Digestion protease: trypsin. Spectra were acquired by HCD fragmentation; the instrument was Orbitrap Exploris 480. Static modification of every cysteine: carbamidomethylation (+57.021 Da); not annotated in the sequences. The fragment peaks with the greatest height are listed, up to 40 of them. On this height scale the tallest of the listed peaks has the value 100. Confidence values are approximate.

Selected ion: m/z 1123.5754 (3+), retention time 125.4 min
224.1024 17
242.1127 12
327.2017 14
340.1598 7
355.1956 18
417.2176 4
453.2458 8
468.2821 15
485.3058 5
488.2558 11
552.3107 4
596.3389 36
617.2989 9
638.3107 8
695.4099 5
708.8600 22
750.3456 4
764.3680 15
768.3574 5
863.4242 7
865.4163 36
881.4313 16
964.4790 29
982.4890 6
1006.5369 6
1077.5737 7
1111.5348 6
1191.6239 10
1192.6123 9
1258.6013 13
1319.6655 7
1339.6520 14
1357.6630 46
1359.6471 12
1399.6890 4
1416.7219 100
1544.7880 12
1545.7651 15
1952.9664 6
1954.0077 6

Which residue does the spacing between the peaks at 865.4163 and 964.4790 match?
Difference 99.0627, in line with valine (V) (residue mass 99.0684).

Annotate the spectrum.
y3+ +NQR 417.2176 | y4+ +A 488.2558 | y5+ +E 617.2989 | y6+ +F 764.3680 | y7+ +T 865.4163 | y8+ +V 964.4790 | y9+ +L 1077.5737 | y10+ +N 1191.6239 | y12+ +GA 1319.6655 | y13+ +P 1416.7219 | y13++ 708.8600 | y14+ +Q 1544.7880 | y19++ 1006.5369 | b9+ 768.3574 | b10+ +I 881.4313 | b11+ +T 982.4890 | b13+ +FE 1258.6013 | b14+ +V 1357.6630 | b20+ 1952.9664 | y13-NH3+ 1399.6890 | b9-H2O+ 750.3456 | b10-H2O+ 863.4242 | b12-H2O+ 1111.5348 | b14-H2O+ 1339.6520 | int GSP-H2O 224.1024 | int GSP 242.1127 | int NLV 327.2017 | int PGAN 340.1598 | int PSGL 355.1956 | int PGANL 453.2458 | int PSGLL 468.2821 | int PGANLV 552.3107 | int PSGLLQ 596.3389

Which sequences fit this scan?
VGSPDGPSAITFEVPSGLLQPGANLVTFEANQR
Chance of being right: 0.99
Lower-ranked matches: none found

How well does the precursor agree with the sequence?
Taking 1123.5756 as the calculated m/z, the error equals -0.1 ppm.

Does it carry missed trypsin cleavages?
Missed sites: 0.

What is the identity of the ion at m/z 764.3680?
It is y6+ at m/z 764.3680: the last 6 residues (FEANQR), charge 1+.

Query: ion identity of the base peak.
m/z: 1416.7219 | Ion: y13+ | Description: the last 13 residues (PGANLVTFEANQR), charge 1+